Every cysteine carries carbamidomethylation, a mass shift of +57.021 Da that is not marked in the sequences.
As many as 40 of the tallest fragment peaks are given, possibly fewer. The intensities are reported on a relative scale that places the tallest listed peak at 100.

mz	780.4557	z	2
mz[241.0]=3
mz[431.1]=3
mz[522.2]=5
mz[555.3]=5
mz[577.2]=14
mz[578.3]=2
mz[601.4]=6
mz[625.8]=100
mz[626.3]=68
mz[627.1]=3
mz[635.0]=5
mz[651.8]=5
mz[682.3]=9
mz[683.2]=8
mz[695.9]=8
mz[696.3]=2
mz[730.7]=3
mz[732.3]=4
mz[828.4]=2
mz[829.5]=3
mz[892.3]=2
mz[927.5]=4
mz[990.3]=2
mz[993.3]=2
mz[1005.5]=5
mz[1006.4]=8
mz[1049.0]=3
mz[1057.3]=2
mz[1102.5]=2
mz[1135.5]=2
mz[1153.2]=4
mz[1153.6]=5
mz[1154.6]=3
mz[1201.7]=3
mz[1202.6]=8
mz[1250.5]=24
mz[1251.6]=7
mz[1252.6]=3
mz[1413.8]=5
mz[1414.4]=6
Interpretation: VPIPPEVGSEPVVIK (secure, 99%)
PTMs: none
Theoretical neutral mass: 1558.8970 Da
Matched intensity: 54%
Residues the ladder does not order: V1-P2, P5-E6, G8-E10, V13-I14
Peak labels:
- 555.3: y5
- 577.2: y11++
- 625.8: y12++
- 682.3: y13++
- 732.3: b7
- 828.4: y8
- 927.5: y9
- 1005.5: b10
- 1102.5: b11
- 1135.5: y11-H2O
- 1153.6: y11
- 1154.6: y11 isotope
- 1201.7: b12
- 1250.5: y12
- 1251.6: y12 isotope
- 1413.8: b14

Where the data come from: The analysed material came from Dyscophus guineti. Sample details: time: adult. Digestion of the proteins employed trypsin. The spectra were recorded on Q Exactive. The fragment scans are low resolution (about ±0.5 m/z).